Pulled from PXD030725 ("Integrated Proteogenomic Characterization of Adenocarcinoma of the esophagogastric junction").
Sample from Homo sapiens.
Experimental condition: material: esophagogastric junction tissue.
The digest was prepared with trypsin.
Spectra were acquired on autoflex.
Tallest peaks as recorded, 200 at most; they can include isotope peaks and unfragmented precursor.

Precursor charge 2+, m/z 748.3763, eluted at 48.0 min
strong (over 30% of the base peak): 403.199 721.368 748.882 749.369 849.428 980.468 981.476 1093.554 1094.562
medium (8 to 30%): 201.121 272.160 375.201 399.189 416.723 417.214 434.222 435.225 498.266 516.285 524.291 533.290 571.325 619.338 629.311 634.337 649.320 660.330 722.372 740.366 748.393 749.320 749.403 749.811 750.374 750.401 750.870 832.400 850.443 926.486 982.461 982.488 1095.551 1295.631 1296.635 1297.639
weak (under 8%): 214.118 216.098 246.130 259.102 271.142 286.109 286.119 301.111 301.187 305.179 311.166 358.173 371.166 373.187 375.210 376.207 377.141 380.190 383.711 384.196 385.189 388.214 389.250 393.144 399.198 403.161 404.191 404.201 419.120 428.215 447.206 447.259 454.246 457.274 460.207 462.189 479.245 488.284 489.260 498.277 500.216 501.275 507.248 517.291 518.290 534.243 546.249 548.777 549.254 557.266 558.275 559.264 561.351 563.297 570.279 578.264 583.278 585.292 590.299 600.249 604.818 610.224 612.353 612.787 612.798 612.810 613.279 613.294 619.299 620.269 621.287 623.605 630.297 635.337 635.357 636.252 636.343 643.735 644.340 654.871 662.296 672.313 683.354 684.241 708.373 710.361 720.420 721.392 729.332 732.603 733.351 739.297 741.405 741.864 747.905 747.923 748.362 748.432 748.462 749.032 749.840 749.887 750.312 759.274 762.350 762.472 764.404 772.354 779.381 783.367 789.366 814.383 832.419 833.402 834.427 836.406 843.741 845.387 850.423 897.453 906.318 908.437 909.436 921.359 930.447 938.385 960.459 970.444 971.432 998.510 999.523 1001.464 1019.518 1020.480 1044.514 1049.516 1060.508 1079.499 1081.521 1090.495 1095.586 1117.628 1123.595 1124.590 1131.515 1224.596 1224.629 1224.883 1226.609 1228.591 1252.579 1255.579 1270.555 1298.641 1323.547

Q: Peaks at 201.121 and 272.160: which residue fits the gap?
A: The difference is 71.039, which corresponds to alanine (A), residue mass 71.037.

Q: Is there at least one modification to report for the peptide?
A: Modifications to report: none.

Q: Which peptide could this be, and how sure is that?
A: {"TVAMLMQSTVESAK": 0.99}

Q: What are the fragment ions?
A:
* 201.121 = b2
* 216.098 = int QS
* 272.160 = b3
* 305.179 = y3
* 373.187 = int LMQ
* 375.201 = a4
* 376.207 = a4 isotope
* 385.189 = b4-H2O
* 403.199 = b4
* 404.201 = b4 isotope
* 434.222 = y4
* 447.206 = int AMLM
* 488.284 = a5
* 498.266 = b5-H2O
* 516.285 = b5
* 517.291 = b5 isotope
* 518.290 = b5 2nd isotope
* 533.290 = y5
* 612.798 = y11++
* 613.294 = y11++ isotope
* 629.311 = b6-H2O
* 634.337 = y6
* 635.337 = y6 isotope
* 721.368 = y7
* 722.372 = y7 isotope
* 832.400 = y8-NH3
* 833.402 = y8-NH3 isotope
* 845.387 = b8-NH3
* 849.428 = y8
* 980.468 = y9
* 981.476 = y9 isotope
* 1044.514 = b10-H2O
* 1093.554 = y10
* 1094.562 = y10 isotope
* 1224.596 = y11
* 1295.631 = y12
* 1296.635 = y12 isotope

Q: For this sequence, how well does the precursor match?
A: -2.8 ppm, based on a calculated m/z of 748.3784.

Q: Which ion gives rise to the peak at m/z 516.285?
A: That peak, m/z 516.285, is b5: the first 5 residues (TVAML), charge 1+.

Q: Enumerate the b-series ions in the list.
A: b2, b3, b4 and b5.